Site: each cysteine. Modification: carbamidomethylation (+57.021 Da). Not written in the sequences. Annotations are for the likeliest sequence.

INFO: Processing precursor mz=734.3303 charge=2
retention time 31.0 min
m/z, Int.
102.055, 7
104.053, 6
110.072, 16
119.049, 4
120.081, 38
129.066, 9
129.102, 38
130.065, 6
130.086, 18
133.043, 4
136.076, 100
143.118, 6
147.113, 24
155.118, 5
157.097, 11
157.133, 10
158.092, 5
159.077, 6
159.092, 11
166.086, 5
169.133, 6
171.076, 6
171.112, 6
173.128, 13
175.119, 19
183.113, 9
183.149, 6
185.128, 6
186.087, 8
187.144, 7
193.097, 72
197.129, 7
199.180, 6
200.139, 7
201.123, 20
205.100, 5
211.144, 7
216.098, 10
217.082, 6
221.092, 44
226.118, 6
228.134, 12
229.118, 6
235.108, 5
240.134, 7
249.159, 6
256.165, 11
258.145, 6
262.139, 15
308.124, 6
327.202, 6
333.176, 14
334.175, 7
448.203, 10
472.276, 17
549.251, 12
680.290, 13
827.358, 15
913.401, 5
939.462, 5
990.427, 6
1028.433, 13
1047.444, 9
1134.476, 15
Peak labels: {"136.076": "imm(Y)", "193.097": "a2", "221.092": "b2", "120.081": "imm(F)", "129.102": "y1-H2O", "147.113": "y1", "201.123": "int LS", "130.086": "y1-NH3", "262.139": "y2", "827.358": "y7", "1134.476": "y10", "333.176": "y3", "173.128": "int LS-CO", "680.290": "y6", "549.251": "y5", "448.203": "y4", "1047.444": "y9", "183.113": "int LS-H2O", "334.175": "b3", "240.134": "int LSG-H2O", "258.145": "int LSG", "104.053": "imm(M)", "217.082": "int TD", "308.124": "int SGY", "990.427": "y8"}
Best candidate: GYLSGYFMTDADK (99%)
Modified residues: none | Calculated mass: 1466.6388 Da | Mass error: +4.9 ppm | Share of listed intensity explained: 63% | Order not shown by the fragments: G1-Y2

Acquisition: Proteolysis was carried out with trypsin. Fragmentation: HCD; instrument: Q Exactive.